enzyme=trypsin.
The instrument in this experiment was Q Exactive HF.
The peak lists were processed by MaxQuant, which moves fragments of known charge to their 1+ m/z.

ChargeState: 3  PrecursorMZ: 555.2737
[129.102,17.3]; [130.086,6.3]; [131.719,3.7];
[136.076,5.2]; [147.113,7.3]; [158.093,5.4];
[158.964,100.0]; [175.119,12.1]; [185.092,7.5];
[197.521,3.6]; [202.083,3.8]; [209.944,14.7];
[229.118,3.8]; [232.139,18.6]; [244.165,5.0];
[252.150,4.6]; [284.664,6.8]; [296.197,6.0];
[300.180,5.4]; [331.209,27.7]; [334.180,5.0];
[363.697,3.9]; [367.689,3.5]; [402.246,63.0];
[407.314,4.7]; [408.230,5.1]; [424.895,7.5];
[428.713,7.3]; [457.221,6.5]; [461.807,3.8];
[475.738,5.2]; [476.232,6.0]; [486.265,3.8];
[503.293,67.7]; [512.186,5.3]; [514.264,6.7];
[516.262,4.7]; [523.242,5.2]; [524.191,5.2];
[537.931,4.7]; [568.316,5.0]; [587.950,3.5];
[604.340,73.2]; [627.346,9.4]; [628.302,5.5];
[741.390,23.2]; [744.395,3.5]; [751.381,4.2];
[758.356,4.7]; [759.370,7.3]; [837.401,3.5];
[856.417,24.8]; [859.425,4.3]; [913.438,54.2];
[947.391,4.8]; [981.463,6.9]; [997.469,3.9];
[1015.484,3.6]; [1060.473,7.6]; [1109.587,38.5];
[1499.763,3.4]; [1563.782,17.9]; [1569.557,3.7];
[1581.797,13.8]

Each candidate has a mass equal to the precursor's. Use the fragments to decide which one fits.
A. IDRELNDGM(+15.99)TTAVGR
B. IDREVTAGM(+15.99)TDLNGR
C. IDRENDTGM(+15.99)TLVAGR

A, namely IDRELNDGM(+15.99)TTAVGR.

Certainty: 99%
Interpreted peaks: 158.093 (y1-17) | 175.119 (y1) | 229.118 (b2) | 232.139 (y2) | 252.150 (y5^2) | 331.209 (y3) | 402.246 (y4) | 428.713 (b7^2) | 457.221 (b8^2) | 486.265 (y5-17) | 503.293 (y5) | 514.264 (b4) | 604.340 (y6) | 627.346 (b5) | 741.390 (b6) | 744.395 (y8-64) | 751.381 (y7) | 856.417 (b7) | 859.425 (y9-64) | 913.438 (b8) | 1060.473 (b9)